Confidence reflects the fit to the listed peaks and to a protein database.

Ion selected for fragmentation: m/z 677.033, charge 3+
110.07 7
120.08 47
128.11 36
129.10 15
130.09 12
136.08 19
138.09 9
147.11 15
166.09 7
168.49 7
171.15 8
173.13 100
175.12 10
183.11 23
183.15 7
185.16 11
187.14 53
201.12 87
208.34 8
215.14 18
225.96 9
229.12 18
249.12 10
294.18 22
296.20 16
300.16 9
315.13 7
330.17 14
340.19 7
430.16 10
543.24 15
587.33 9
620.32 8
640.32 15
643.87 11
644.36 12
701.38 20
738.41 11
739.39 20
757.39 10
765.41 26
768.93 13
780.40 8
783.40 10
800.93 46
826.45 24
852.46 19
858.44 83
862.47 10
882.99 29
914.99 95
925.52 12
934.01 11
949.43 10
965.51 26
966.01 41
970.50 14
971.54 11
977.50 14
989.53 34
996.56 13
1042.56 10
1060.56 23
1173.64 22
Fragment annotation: immonium H at 110.07, immonium F at 120.08, y1-H2O at 129.10, y1-NH3 at 130.09, y1 at 147.11, a2 at 173.13, y3²⁺ at 183.11, int(TL-CO) at 187.14, b2 at 201.12, int(TL) at 215.14, int(LD) at 229.12, y2 at 294.18, b3-H2O at 296.20, int(LDA) at 300.16, int(DAQ) at 315.13, int(TLD) at 330.17, int(DAQD) at 430.16, y10²⁺ at 587.33, y5 at 640.32, y11²⁺ at 643.87, y11²⁺ iso1 at 644.36, y12²⁺ at 701.38, y6 at 739.39, y13²⁺ at 765.41, y14-CH4SO²⁺ at 768.93, y14²⁺ at 800.93, y15-CH4SO²⁺ at 826.45, y7 at 852.46, y15²⁺ at 858.44, y16-CH4SO²⁺ at 882.99, y16²⁺ at 914.99, y8-CH4SO at 925.52, y17²⁺ at 965.51, y17²⁺ iso1 at 966.01, y8 at 989.53, y9-CH4SO at 996.56, y9 at 1060.56, y10 at 1173.64
Possible peptides:
1. VTLDAQDILAHLVQM[Oxidation]AFK, probability 0.99
Modified residues: oxidation on M15; Monoisotopic mass: 2028.0714 Da; Matched intensity: 79%; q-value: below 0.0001; Order not fixed by the main ion series: Q14-M15

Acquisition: The sample is from Scophthalmus maximus. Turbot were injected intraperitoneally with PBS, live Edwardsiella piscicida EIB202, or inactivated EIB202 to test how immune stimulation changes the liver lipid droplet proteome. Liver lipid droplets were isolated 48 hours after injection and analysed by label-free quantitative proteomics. Protease: trypsin. Fragment spectra were generated by HCD and measured on Q Exactive HF.